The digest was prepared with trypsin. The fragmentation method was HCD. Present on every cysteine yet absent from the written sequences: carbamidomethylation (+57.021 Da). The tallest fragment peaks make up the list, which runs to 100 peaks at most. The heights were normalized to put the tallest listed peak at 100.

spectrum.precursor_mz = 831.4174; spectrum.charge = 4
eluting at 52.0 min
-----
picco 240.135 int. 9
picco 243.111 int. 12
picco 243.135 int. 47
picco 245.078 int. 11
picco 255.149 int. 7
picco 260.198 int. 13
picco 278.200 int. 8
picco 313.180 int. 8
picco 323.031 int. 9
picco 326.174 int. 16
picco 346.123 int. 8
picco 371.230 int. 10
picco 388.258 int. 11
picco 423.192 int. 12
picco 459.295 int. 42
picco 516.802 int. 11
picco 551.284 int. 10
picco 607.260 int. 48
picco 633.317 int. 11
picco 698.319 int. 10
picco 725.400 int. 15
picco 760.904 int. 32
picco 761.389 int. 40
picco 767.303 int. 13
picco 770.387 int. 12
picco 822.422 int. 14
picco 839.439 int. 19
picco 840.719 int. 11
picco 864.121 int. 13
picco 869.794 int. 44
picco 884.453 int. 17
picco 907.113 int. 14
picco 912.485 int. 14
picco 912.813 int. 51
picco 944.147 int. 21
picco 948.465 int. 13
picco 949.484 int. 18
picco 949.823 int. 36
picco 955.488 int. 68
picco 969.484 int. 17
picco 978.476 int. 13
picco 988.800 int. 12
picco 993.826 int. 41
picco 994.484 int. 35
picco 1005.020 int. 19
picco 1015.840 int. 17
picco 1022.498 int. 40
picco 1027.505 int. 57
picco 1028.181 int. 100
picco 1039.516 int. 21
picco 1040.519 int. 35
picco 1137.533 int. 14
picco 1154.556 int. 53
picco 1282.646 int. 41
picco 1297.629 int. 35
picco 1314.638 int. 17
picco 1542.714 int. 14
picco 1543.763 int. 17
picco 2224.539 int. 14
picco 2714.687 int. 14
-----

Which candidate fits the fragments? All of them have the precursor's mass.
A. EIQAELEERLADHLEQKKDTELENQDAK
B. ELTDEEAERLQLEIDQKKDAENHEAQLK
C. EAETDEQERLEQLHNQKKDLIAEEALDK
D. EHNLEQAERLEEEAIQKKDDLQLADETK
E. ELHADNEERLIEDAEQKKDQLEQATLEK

(B)
The b and y ion matches total 3 for A, 16 for B, 0 for C, 0 for D and 2 for E.

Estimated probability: 0.99
Peak identities: y2 +LK 260.198, y3 +Q 388.258, y4 +A 459.295, y6 +HE 725.400, y7 +N 839.439, y9 +AE 1039.516, y10 +D 1154.556, y11 +K 1282.646, y16(2+) 948.465, y17(2+) +L 1005.020, y23(3+) 912.485, y24(3+) +E 955.488, y25(3+) +D 993.826, y26(3+) +T 1027.505, b2 +EL 243.135, b11 1314.638, y3-NH3 371.230, y7-NH3 822.422, y9-NH3 1022.498, y10-NH3 1137.533, y11-NH3(2+) 633.317, y13-H2O(2+) 760.904, y13-NH3(2+) 761.389, b3-H2O 326.174, int DE 245.078